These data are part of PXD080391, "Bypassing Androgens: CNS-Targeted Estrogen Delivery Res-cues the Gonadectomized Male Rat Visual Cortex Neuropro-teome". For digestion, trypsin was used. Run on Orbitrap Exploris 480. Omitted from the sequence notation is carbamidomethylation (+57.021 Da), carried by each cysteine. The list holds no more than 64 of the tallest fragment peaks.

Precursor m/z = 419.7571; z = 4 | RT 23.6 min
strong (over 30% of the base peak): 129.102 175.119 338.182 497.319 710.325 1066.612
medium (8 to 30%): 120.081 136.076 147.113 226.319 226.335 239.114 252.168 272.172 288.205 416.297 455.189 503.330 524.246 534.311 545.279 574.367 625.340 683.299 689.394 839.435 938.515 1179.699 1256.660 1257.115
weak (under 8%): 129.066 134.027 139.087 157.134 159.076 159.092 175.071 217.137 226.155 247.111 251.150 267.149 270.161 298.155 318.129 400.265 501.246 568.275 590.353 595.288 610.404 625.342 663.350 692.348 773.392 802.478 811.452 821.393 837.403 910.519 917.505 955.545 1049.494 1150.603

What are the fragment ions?
y1 +R	175.12
y2 +P	272.17
y3 +K	400.27
y4 +P	497.32
y5 +I	610.40
b9	938.52
b10 +K	1066.61
b11 +I	1179.70
b11^2+	590.35
a9	910.52

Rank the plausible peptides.
1. RGRPAATEVKIPKPR, probability 99%
Likely co-fragmented peptide: HTTDLDASKIR, charge 3, m/z 419.56; its peaks: b2 239.11, y2 288.21, y3 416.30, b4 455.19, y4 503.33, b5 568.28, y5 574.37, b6 683.30, y6 689.39, y7 802.48, y8 917.51